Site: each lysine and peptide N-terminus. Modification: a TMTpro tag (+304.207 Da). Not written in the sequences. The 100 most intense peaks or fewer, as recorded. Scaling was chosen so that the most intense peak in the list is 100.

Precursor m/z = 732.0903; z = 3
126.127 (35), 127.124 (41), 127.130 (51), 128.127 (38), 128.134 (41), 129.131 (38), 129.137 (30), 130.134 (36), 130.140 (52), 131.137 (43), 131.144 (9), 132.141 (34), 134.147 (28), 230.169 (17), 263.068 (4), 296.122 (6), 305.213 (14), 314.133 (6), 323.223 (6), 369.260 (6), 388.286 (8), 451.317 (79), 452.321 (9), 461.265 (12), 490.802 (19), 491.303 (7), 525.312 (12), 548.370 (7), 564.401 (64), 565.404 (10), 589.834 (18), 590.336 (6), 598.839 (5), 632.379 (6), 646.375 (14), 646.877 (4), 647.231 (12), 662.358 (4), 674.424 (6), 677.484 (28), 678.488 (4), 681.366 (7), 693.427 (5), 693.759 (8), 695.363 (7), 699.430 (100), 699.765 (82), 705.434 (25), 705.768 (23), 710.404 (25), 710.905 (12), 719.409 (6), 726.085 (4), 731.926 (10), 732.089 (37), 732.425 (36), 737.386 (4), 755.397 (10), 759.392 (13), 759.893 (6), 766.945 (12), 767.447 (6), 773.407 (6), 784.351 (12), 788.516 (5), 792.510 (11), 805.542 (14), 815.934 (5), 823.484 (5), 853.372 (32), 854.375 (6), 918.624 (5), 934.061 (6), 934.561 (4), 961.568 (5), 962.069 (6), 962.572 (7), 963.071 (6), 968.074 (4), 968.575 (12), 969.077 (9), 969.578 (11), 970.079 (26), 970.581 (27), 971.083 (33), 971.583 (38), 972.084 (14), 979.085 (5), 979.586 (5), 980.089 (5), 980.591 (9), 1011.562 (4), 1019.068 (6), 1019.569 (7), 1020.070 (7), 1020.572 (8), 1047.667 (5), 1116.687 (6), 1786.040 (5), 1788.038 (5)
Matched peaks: y1 +K = 451.32; y2 +L = 564.40; y3 +I = 677.48; y4 +Q = 805.54; y5 +I = 918.62; y6 +E = 1047.67; b1++ +K = 369.26; b3 +QD = 980.59; b3++ = 490.80; b6++ +S[Phospho]EI = 695.36; b7++ +Q = 759.39; b8++ +I = 815.93; y4-NH3 = 788.52; y7-H3PO4 = 1116.69; b4-H3PO4++ = 525.31; b5-H3PO4++ = 589.83; b6-H3PO4++ = 646.38; b7-H3PO4++ = 710.40; b8-H3PO4++ = 766.95; b9-H3PO4++ = 823.48; prec-H3PO4+++ = 699.43; prec-H2O+++ = 726.09; prec+++ = 732.09; cleaved tag = 305.21; reporter ion = 126.13; reporter ion = 127.12; reporter ion = 127.13; reporter ion = 128.13; reporter ion = 128.13; reporter ion = 129.13; reporter ion = 129.14; reporter ion = 130.13; reporter ion = 130.14; reporter ion = 131.14; reporter ion = 131.14; reporter ion = 132.14; reporter ion = 134.15; y1 13C = 452.32; b3++ 13C = 491.30; y2 13C = 565.40; b5-H3PO4++ 13C = 590.34; b6-H3PO4++ 13C = 646.88; y3 13C = 678.49; prec-H3PO4+++ 13C = 699.77; b7-H3PO4++ 13C = 710.91; prec+++ 13C = 732.43; b7++ 13C = 759.89; b8-H3PO4++ 13C = 767.45
Putative peptide: KQDS[Phospho]EIQILK
Assignment confidence: 0.99
Alternative assignments: -
Calculated monoisotopic mass: 2193.2592 Da
Precursor error: -4.6 ppm
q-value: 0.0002
Stretches of unproven order: Q2-D3

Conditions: The sample: fraction: 5. Protein digestion was performed with trypsin. How were the ions fragmented? By HCD.